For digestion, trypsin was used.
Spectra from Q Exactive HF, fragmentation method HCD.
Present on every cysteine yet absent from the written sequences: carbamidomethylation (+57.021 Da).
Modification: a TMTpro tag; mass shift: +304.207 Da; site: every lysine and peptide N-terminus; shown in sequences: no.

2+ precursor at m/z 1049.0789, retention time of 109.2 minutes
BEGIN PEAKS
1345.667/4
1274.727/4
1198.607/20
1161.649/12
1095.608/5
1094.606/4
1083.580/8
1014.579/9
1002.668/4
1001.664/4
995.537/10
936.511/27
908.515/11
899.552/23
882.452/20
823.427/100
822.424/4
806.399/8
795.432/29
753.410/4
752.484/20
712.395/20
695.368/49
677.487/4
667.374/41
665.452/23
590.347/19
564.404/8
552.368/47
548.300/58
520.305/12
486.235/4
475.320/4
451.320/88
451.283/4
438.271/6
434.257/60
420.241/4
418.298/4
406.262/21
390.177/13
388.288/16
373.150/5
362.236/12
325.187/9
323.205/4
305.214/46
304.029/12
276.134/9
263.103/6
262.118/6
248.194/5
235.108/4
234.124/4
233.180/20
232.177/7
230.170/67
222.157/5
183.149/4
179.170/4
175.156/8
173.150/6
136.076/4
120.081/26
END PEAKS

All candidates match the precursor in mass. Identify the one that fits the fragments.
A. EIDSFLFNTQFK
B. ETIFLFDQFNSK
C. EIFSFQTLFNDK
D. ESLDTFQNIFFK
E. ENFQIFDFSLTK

E. b and y ions matched: 2 for A, 2 for B, 2 for C, 2 for D and 16 for E.

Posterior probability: 99%
Explained peaks:
823.427,b4
451.320,y1
434.257,b1
548.300,b2
695.368,b3
552.368,y2
305.214,tag ion
667.374,a3
795.432,a4
936.511,b5
120.081,immonium F
665.452,y3
899.552,y5
406.262,a1
752.484,y4
1198.607,b7
390.177,internal NFQ
1161.649,y7
520.305,a2
908.515,a5
1014.579,y6
276.134,internal FQ
806.399,b4-NH3
1083.580,b6
262.118,internal NF
263.103,internal FD
234.124,internal NF-CO
1345.667,b8
235.108,internal FS
1274.727,y8
Looks chimeric with: GIDYEIVPINLIK/2 at m/z 1048.14, with b2 475.320, y2 564.404, b3 590.347, y3 677.487, b4 753.410, b5 882.452, b6 995.537, y6 1001.664, b7 1094.606